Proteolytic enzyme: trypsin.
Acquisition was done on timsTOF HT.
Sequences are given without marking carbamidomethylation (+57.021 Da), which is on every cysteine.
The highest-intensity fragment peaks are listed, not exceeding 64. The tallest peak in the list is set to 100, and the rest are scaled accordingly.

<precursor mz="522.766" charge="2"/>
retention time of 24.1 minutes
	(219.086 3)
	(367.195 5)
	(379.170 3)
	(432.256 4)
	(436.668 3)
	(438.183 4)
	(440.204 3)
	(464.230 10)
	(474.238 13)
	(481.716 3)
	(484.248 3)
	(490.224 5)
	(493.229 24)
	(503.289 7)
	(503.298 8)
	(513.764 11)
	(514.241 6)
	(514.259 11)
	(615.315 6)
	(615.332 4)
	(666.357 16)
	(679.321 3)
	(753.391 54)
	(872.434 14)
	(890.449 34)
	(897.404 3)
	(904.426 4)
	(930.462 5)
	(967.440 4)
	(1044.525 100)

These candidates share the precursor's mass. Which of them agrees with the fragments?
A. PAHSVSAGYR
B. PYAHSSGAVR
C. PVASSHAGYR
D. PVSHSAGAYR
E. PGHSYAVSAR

PGHSYAVSAR, labeled E.

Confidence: 0.99
Fragment matches: 432.256 y4, 503.298 y5, 666.357 y6, 753.391 y7, 890.449 y8, 474.238 y9^2, 379.170 b4, 872.434 y8-18, 513.764 precursor-18^2, 1044.525 precursor